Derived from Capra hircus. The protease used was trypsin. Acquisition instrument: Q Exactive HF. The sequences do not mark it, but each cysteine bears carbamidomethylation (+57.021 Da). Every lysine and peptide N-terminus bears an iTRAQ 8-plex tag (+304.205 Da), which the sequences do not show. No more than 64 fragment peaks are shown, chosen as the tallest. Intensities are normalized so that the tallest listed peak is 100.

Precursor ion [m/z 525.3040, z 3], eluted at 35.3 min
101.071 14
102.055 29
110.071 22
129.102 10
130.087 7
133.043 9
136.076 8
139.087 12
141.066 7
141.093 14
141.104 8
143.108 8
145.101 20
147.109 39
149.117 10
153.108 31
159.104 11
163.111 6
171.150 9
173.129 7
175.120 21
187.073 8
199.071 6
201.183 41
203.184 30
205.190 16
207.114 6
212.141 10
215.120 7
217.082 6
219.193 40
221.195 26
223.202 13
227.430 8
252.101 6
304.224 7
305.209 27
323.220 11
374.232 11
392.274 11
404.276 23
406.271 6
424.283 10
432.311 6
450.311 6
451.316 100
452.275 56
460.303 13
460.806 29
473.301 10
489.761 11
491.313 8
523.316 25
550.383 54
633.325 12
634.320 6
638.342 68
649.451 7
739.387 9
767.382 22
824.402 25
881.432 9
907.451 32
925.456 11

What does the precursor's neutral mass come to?
It is 1572.890 Da, since (m/z − 1.00728) × 3 gives that value.

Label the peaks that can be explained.
imm(E) = 102.055; cleaved tag = 305.209; a1 = 424.283; y1 = 451.316; b1 = 452.275; b2 = 523.316; y2 = 550.383; b3 = 638.342; y3 = 649.451; a4 = 739.387; b4 = 767.382; b5 = 824.402; b6 = 925.456

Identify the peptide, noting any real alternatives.
FADEGTVVK (confidence 99%)

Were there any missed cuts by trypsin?
Zero.

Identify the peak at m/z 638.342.
You are looking at b3 at m/z 638.342, which corresponds to the first 3 residues (FAD), charge 1+.